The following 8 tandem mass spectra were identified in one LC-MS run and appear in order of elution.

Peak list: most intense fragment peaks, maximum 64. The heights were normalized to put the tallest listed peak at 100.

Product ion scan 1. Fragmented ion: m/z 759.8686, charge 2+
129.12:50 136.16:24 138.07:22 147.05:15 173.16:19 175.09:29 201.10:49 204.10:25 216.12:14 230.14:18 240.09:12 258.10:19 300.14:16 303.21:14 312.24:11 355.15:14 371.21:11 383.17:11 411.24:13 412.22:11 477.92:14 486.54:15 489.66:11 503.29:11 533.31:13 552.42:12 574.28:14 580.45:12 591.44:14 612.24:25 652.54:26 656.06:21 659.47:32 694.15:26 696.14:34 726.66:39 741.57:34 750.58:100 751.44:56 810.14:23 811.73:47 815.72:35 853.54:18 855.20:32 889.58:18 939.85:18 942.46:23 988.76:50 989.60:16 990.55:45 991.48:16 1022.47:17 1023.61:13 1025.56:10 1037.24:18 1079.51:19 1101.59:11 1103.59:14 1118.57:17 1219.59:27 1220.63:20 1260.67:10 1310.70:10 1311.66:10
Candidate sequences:
1. EAVTQTDAEAEAVGK	firm
Peak assignments: y1 147.05 | y2 204.10 | y3 303.21 | y5 503.29 | y6 574.28 | y9 889.58 | y10 990.55 | y11 1118.57 | y12 1219.59 | b2 201.10 | b3 300.14 | y1-H2O 129.12 | y11-NH3 1101.59 | b4-H2O 383.17 | b6-H2O 612.24 | a2 173.16 | prec-H2O²⁺ 750.58 | y10+i 991.48 | y12+i 1220.63

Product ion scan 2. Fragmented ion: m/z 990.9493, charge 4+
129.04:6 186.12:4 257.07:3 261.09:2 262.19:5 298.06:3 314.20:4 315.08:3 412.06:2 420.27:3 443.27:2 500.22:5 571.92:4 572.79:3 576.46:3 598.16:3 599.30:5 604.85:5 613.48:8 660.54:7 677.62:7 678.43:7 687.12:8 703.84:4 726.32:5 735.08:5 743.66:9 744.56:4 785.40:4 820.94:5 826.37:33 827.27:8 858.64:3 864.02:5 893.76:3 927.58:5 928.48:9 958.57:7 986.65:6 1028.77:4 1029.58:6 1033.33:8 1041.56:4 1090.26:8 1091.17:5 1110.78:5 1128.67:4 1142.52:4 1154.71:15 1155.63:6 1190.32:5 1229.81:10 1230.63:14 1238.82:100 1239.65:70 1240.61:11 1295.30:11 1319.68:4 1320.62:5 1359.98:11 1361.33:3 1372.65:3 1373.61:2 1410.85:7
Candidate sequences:
1. GKQADVADQQTTELPAENGETENQSPASEEEKEAKSD	firm
Peak assignments: y4 420.27 | y12 1319.68 | y13²⁺ 703.84 | y20²⁺ 1090.26 | y23²⁺ 1238.82 | y23³⁺ 826.37 | y24²⁺ 1295.30 | y25²⁺ 1359.98 | b2 186.12 | b3 314.20 | b5 500.22 | b6 599.30 | b8 785.40 | b10 1041.56 | b11 1142.52 | b11²⁺ 571.92 | b13 1372.65 | b13²⁺ 687.12 | b14²⁺ 743.66 | y23-H2O²⁺ 1229.81 | y21²⁺ or y32³⁺ 1154.71 | b13+i 1373.61

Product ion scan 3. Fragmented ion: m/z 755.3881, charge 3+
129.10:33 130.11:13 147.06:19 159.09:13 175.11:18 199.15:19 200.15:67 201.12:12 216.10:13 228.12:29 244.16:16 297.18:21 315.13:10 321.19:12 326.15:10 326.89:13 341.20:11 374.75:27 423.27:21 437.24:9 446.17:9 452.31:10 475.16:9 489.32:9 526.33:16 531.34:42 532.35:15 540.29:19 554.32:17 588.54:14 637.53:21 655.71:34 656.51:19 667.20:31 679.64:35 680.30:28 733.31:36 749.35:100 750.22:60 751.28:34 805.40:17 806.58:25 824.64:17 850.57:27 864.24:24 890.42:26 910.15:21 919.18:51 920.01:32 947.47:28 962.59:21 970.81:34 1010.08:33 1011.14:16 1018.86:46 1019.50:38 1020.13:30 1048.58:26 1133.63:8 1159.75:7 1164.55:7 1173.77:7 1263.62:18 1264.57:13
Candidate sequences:
1. LNLSSFNELDILCNEEILGK	good
Peak assignments: y4²⁺ 216.10 | y16²⁺ 919.18 | y17²⁺ 962.59 | y18²⁺ 1019.50 | b10 1133.63 | y9 or b9 1018.86

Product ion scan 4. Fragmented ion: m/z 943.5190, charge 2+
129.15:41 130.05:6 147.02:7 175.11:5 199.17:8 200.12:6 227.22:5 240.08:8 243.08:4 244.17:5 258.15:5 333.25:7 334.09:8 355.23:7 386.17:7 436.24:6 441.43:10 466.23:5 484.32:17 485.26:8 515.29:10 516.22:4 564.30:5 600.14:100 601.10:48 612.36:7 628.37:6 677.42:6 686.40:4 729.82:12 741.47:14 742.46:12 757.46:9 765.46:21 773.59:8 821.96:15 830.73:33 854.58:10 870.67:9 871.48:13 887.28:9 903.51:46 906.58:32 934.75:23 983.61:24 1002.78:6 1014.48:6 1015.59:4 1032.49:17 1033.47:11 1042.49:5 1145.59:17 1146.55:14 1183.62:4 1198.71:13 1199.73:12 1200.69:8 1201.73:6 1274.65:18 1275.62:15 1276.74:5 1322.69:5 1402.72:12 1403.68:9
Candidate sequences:
1. LLKEKELEPELQCSVK	firm
Peak assignments: y1 147.02 | y3 333.25 | y4 436.24 | y5 564.30 | y6 677.42 | y8 903.51 | y9 1032.49 | y10 1145.59 | y11 1274.65 | y12 1402.72 | y14²⁺ 830.73 | y15²⁺ 887.28 | b2 227.22 | b3 355.23 | b4 484.32 | b5 612.36 | b6 741.47 | b7 854.58 | b8 983.61 | b11 1322.69 | b15²⁺ 870.67 | y1-H2O 129.15 | y9-H2O 1014.48 | y13-H2O²⁺ 757.46 | b4-H2O 466.23 | a2 199.17 | prec-H2O²⁺ 934.75 | y9+i 1033.47 | y10+i 1146.55 | y11+i 1275.62 | y12+i 1403.68

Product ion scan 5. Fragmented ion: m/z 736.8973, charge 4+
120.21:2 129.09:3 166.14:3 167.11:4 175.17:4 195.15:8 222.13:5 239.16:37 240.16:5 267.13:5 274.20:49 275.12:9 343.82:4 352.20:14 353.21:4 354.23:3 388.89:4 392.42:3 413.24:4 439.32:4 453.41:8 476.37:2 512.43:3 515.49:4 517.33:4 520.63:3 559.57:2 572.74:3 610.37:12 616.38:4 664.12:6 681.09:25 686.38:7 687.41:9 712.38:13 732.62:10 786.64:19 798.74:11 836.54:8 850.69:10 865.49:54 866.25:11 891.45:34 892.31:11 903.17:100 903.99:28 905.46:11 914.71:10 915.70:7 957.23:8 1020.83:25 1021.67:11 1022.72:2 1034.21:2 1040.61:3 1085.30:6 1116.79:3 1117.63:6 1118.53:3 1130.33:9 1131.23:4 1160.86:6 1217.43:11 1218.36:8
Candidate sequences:
1. THLSLSHEPDKKGVPRDFTLPISDVR	firm
Peak assignments: y1 175.17 | y2 274.20 | y3²⁺ 195.15 | y4 476.37 | y6 686.38 | y6²⁺ 343.82 | y14²⁺ 786.64 | y15²⁺ 850.69 | y16²⁺ 914.71 | y16³⁺ 610.37 | y18²⁺ 1020.83 | y18³⁺ 681.09 | y19²⁺ 1085.30 | y21³⁺ 798.74 | y22³⁺ 836.54 | y23³⁺ 865.49 | y24³⁺ 903.17 | b2 239.16 | b3 352.20 | b4 439.32 | b7²⁺ 388.89 | b8 905.46 | b8²⁺ 453.41 | b10 1117.63 | b12²⁺ 687.41 | b20²⁺ 1130.33 | b24³⁺ 891.45 | prec-H2O⁴⁺ 732.62 | immonium F 120.21 | b3+i 353.21 | b10+i 1118.53

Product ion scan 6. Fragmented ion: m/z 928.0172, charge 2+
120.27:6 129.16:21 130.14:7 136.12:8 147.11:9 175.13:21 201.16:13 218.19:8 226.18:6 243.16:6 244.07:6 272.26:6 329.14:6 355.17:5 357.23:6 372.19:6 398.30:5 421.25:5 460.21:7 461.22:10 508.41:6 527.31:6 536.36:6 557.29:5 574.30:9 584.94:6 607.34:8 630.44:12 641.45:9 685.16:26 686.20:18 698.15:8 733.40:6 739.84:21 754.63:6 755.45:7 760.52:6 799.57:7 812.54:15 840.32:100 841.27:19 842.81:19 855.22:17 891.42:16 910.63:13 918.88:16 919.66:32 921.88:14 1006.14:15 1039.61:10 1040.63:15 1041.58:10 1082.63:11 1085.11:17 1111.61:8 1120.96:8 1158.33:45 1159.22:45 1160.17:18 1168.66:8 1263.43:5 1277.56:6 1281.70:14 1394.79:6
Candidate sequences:
1. IRKEGLDEVAGIINEAK	firm
Peak assignments: y1 147.11 | y2 218.19 | y4 461.22 | y5 574.30 | y11 1158.33 | b3 398.30 | b4 527.31 | b7 812.54 | b9 1040.63 | b10 1111.61 | b11 1168.66 | b11²⁺ 584.94 | b12 1281.70 | b12²⁺ 641.45 | b13 1394.79 | b13²⁺ 698.15 | b16²⁺ 855.22 | y1-H2O 129.16 | y2-NH3 201.16 | y3-H2O 329.14 | y5-NH3 557.29 | prec-H2O²⁺ 918.88 | b9+i 1041.58

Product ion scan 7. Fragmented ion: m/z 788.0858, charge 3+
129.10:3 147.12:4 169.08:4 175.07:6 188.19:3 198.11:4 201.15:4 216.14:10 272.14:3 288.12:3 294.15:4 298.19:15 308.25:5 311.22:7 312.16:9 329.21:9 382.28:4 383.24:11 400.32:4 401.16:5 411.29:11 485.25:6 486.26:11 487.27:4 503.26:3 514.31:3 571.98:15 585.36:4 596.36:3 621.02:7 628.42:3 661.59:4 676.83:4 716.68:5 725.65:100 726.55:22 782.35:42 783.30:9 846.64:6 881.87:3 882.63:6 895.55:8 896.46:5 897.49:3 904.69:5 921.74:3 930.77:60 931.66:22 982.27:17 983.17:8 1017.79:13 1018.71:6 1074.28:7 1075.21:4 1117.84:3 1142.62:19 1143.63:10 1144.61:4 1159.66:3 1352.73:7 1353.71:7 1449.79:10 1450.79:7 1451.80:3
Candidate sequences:
1. QSLACPAELPPLPSGLERDQIK	firm
Peak assignments: y1 147.12 | y10 1142.62 | y10²⁺ 571.98 | y11²⁺ 628.42 | y12 1352.73 | y12²⁺ 676.83 | y13 1449.79 | y13²⁺ 725.65 | y15²⁺ 846.64 | y18²⁺ 982.27 | y19²⁺ 1017.79 | y20²⁺ 1074.28 | y21²⁺ 1117.84 | b2 216.14 | b3 329.21 | b4 400.32 | y1-H2O 129.10 | b2-H2O 198.11 | b3-H2O 311.22 | b3-NH3 312.16 | b4-H2O 382.28 | b4-NH3 383.24 | b9-H2O 895.55 | a2 188.19 | b5-NH3 or y4-NH3 486.26 | y17²⁺ or b18²⁺ 930.77 | y10+i 1143.63 | y12+i 1353.71 | y13+i 1450.79

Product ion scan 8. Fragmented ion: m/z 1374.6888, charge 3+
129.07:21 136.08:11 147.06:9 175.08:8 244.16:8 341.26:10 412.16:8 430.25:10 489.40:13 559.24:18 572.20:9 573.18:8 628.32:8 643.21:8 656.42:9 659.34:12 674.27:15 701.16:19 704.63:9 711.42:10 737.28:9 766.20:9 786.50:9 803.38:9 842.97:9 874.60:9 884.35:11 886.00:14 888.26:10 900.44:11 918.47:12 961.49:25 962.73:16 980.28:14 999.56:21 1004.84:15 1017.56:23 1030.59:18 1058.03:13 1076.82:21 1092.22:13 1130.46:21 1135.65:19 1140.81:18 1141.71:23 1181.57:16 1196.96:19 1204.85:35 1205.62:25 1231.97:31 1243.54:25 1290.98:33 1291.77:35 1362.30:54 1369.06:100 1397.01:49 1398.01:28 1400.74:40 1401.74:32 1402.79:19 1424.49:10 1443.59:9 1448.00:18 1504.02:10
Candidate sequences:
1. ETKAEDEDVVLTPDGTREFLTFEVPLNDSGSAGLGVSVK	good
Peak assignments: y1 147.06 | y5 489.40 | y7 659.34 | y10 874.60 | y11 961.49 | y15 1400.74 | y15²⁺ 701.16 | y25²⁺ 1290.98 | y27²⁺ 1397.01 | y29²⁺ 1504.02 | y35³⁺ 1231.97 | b4 430.25 | b5 559.24 | b6 674.27 | b7 803.38 | b8 918.47 | b9 1017.56 | y1-H2O 129.07 | b3-H2O 341.26 | b4-H2O 412.16 | b8-H2O 900.44 | b19-H2O²⁺ 1058.03 | prec-H2O³⁺ 1369.06 | y15+i 1401.74

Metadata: Sample source (organism): Mus musculus. Conditions of this sample: strain: TX1072 female embryonic stem cell line or derived clone; material: embryonic stem cell nuclear extract; extract: anti-FLAG immunoprecipitation, on-bead digest. Proteins were subjected to digestion with trypsin. Fragmentation was carried out by HCD, with Orbitrap Fusion as the instrument. MS2 resolution: low (0.5 m/z tolerance).